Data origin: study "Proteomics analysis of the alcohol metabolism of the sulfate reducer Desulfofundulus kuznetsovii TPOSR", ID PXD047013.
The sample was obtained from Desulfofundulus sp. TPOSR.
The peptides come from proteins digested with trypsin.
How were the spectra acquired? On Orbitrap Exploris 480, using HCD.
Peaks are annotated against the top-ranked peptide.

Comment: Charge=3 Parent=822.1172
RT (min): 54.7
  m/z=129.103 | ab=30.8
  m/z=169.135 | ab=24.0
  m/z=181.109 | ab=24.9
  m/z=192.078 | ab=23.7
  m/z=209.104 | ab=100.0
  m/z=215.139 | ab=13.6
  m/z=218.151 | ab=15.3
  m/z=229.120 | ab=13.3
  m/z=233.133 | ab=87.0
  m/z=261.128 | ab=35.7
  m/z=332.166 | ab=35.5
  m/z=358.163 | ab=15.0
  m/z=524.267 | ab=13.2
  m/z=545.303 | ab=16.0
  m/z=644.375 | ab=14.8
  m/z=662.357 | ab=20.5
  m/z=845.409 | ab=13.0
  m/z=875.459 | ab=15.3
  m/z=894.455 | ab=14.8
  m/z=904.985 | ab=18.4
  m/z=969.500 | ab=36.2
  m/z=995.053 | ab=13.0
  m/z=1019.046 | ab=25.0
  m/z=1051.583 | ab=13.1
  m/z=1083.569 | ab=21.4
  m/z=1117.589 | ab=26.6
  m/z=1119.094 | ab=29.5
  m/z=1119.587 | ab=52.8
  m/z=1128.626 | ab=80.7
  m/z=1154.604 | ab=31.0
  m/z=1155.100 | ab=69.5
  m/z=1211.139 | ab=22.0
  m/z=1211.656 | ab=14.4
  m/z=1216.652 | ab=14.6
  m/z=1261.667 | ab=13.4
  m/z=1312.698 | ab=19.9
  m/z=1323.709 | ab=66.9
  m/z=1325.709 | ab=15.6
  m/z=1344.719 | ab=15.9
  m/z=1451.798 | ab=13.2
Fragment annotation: y2 +AK 218.151, y8 875.459, y10 +LE 1117.589, y11 +V 1216.652, y12 +Q 1344.719, y20++ 1128.626, b2 +AH 209.104, b8 894.455, y1-H2O 129.103, a2 181.109, internal LED 358.163
Leading candidate: AHPDVFNILLQVLEDGRLTDAK
Certainty: 90%
Formula: C110H178N30O34; Calculated monoisotopic mass: 2463.3122 Da; Explained intensity: 31%; Neutral mass: 2463.330 Da; Order taken from the database: A1-H2, P3-I8, L13-E14, D15-D20, A21-K22